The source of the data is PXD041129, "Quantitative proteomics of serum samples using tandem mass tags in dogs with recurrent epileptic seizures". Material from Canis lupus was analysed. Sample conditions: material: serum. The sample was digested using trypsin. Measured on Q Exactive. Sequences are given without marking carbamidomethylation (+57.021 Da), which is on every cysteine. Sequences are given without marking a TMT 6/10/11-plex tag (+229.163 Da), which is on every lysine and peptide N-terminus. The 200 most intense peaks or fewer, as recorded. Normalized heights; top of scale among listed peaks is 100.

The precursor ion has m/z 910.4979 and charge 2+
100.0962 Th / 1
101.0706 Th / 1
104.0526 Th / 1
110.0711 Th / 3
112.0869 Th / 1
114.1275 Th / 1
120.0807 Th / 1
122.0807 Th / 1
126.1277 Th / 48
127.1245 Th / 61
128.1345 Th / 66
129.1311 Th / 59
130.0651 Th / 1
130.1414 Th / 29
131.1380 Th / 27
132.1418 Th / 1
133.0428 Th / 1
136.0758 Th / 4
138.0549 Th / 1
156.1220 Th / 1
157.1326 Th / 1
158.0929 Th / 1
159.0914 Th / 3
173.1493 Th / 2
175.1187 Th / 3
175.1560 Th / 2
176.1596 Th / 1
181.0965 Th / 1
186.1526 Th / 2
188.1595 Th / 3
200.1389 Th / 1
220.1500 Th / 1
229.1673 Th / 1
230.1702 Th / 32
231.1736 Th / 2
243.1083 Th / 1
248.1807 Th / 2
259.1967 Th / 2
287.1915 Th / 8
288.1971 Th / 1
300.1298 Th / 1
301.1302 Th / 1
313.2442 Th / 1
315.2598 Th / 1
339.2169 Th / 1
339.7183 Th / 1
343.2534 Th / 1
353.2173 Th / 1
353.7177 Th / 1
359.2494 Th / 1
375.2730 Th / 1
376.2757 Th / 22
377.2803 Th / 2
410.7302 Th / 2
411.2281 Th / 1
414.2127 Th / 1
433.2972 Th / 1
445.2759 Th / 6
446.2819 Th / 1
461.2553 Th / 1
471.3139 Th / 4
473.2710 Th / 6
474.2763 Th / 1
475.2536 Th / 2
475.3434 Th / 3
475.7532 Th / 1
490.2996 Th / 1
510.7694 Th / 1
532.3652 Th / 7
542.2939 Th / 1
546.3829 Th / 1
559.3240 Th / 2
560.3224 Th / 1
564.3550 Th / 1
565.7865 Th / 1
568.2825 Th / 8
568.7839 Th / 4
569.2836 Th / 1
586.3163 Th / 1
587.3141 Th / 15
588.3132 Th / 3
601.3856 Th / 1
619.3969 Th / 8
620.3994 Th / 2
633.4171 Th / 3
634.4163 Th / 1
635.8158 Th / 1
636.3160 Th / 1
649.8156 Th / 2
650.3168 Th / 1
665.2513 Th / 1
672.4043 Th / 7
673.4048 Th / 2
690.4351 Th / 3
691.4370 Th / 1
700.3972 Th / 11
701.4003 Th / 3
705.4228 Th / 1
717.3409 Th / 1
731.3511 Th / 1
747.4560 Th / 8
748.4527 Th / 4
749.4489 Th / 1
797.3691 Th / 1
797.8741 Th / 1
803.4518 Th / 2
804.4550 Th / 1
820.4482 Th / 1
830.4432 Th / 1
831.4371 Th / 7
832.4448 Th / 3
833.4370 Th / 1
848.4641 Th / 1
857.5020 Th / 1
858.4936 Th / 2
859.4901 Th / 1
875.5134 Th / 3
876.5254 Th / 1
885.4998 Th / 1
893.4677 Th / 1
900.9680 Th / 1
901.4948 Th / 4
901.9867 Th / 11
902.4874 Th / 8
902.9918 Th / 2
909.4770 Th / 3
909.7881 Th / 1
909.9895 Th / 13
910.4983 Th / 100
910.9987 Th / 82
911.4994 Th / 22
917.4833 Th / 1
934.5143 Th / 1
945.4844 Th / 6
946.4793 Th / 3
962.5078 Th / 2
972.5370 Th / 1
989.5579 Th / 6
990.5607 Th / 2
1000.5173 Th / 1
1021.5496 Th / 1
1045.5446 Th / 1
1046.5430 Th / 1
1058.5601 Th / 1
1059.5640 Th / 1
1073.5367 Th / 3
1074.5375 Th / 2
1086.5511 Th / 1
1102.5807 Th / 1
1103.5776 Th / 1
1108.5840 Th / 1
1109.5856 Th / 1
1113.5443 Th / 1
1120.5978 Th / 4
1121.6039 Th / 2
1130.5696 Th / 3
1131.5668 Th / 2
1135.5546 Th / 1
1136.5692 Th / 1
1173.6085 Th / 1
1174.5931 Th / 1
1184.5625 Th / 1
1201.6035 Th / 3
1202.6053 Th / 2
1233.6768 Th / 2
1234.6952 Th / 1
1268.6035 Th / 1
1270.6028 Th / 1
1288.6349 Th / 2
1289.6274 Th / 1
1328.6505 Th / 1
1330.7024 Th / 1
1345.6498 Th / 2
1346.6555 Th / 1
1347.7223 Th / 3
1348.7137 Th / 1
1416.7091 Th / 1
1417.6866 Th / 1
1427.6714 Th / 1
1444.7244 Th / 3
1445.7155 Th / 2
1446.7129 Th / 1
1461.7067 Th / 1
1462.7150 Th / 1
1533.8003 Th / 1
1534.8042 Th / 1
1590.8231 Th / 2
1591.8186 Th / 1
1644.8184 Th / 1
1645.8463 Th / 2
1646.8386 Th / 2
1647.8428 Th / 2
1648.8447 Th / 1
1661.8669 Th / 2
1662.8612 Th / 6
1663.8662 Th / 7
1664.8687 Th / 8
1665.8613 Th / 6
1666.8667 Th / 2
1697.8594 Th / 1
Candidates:
  GWNLMNQGASGVK | confident
Modified residues: only the fixed ones; Chemical formula: C74[13C]8H132N20[15N]2O22S; Calculated mass: 1818.9816 Da; Mass error: -0.2 ppm; Intensity explained: 82%; Bond coverage: 12 of 12; Precursor neutral mass: 1818.981 Da
Labelled peaks:
910.50  precursor^2
911.00  precursor^2 M+1
128.13  reporter ion
127.12  reporter ion
129.13  reporter ion
126.13  reporter ion
230.17  whole tag
130.14  reporter ion
131.14  reporter ion
911.50  precursor^2 M+2
376.28  y1
587.31  b3
901.99  precursor-17^2
700.40  b4
902.49  precursor-17^2 M+1
287.19  b1
619.40  y4
747.46  y6
831.44  b5
532.37  y3
672.40  a4
989.56  y8
473.27  b2
445.28  a2
945.48  b6
748.45  y6 M+1
1120.60  y9
901.49  precursor-18^2
701.40  b4 M+1
1073.54  b7
588.31  b3 M+1
875.51  y7
1130.57  b8
1444.72  b12
690.44  y5
1201.60  b9
946.48  b6 M+1
159.09  imm W
475.34  y2
832.44  b5 M+1
1347.72  y11
990.56  y8 M+1
1131.57  b8 M+1
1345.65  b11
902.99  precursor-17^2 M+2
377.28  y1 M+1
1121.60  y9 M+1
559.32  a3
231.17  whole tag M+1
1288.63  b10
1074.54  b7 M+1
1233.68  y10
1445.72  b12 M+1
858.49  y7-17
673.40  a4 M+1
1202.61  b9 M+1
259.20  a1
620.40  y4 M+1
1045.54  a7
1346.66  b11 M+1
972.54  y8-17
474.28  b2 M+1
1173.61  a9
1289.63  b10 M+1
288.20  b1 M+1
1533.80  y12
446.28  a2 M+1
1046.54  a7 M+1
1102.58  y9-18
132.14  reporter ion M+1
414.21  internal-WNL
101.07  imm Q
917.48  a6
104.05  imm M
691.44  y5 M+1
1330.70  y11-17
1113.54  b8-17
243.11  internal-NQ
857.50  y7-18
1534.80  y12 M+1
1184.56  b9-17
560.32  a3 M+1
301.13  internal-WN
859.49  y7-17 M+1
1103.58  y9-18 M+1
300.13  internal-NQG
601.39  y4-18
1446.71  b12 M+2
359.25  y1-17